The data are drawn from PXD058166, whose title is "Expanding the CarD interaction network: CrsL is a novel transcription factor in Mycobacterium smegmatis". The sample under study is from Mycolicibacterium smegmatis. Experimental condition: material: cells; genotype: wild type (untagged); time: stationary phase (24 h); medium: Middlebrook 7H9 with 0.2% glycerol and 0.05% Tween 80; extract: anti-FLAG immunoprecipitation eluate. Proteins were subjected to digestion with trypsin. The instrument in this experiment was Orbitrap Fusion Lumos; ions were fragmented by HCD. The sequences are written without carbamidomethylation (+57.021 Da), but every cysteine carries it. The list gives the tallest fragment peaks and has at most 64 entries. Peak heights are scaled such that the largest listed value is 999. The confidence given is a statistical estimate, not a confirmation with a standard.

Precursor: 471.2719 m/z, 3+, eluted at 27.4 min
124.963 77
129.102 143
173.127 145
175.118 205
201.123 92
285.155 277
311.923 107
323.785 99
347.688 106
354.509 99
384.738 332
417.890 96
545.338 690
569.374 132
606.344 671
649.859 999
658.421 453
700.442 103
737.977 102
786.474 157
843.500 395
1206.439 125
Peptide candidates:
#1 LSGQRVDSPLALR | strong, 90%
Molecular formula: C60H106N20O19; Calculated monoisotopic mass: 1410.7943 Da; Precursor error: -0.3 ppm; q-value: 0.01; Protein match: Hydrolase, alpha/beta fold family protein (MSMEG_1352, A0QS51); Protein positions: 74-86; Observed mass: 1410.794 Da
Fragment ions: 173.127 is a2; 175.118 is y1; 201.123 is b2; 569.374 is y5; 606.344 is y11++; 649.859 is y12++
Likely also present: VGQISAVIR, charge 2, m/z 471.79; its peaks: 285.155 is b3; 545.338 is y5; 658.421 is y6; 786.474 is y7; 843.500 is y8